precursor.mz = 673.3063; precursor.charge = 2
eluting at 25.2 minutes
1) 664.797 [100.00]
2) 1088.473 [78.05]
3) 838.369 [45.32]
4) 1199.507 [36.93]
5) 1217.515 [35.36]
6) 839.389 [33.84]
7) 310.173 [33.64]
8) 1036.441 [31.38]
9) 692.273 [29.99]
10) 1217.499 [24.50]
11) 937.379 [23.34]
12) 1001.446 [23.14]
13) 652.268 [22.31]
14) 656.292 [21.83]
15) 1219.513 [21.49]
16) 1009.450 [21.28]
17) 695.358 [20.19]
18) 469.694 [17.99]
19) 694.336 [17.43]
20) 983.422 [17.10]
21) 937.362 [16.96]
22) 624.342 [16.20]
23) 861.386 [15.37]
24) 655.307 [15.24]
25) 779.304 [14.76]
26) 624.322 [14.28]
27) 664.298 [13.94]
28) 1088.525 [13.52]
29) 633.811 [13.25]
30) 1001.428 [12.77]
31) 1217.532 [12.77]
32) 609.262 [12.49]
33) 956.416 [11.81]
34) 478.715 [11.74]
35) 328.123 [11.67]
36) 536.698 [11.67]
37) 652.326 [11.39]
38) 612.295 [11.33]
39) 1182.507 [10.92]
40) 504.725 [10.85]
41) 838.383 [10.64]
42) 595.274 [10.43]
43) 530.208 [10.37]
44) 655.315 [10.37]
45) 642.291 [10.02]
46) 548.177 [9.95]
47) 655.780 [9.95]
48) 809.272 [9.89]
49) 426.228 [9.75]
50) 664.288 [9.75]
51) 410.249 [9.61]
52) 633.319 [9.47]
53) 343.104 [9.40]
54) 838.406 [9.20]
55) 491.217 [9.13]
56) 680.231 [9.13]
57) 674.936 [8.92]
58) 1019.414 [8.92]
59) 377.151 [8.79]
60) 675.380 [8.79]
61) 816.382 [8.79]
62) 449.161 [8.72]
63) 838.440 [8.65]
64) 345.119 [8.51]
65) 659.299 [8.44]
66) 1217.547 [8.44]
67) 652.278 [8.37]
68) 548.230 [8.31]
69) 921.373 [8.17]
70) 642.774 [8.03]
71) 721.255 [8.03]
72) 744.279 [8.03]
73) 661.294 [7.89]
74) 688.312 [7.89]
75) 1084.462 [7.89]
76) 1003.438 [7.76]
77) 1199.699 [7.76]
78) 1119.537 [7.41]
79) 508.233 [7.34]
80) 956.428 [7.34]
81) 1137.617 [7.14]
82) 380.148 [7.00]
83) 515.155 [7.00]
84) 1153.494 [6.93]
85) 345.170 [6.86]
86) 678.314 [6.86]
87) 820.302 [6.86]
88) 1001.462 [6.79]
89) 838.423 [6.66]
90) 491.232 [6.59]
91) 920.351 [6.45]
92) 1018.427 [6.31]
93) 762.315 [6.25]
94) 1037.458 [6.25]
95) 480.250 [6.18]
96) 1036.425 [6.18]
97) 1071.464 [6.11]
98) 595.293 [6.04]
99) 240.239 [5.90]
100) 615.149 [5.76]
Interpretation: KESYSVY(ph)VYK
Match probability: 99%
Also possible: -
Monoisotopic mass: 1344.6003 Da
Precursor mass error: -1.7 ppm
Explained intensity: 40%
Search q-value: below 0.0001
Residues the ladder does not order: none
Matched peaks: 310.17 is y2; 345.17 is b3; 380.15 is ESY internal; 480.25 is a4; 491.22 is b4-NH3; 508.23 is b4; 595.27 is b5; 609.26 is y9++; 624.32 is parent-H3PO4++; 652.28 is y4; 664.30 is parent-H2O++; 664.80 is parent-NH3++; 694.34 is b6; 838.37 is y6; 920.35 is b7-NH3; 937.36 is b7; 983.42 is y7-H2O; 1001.45 is y7; 1018.43 is b8-H2O; 1019.41 is b8-NH3; 1036.44 is b8; 1071.46 is y8-NH3; 1088.47 is y8; 1199.51 is b9; 1217.52 is y9

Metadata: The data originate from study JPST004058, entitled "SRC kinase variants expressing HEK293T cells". This one is from Homo sapiens. Experimental condition: strain: HEK293T; material: cell lysate; extract: TiO2 phosphopeptide enrichment. Digest: trypsin.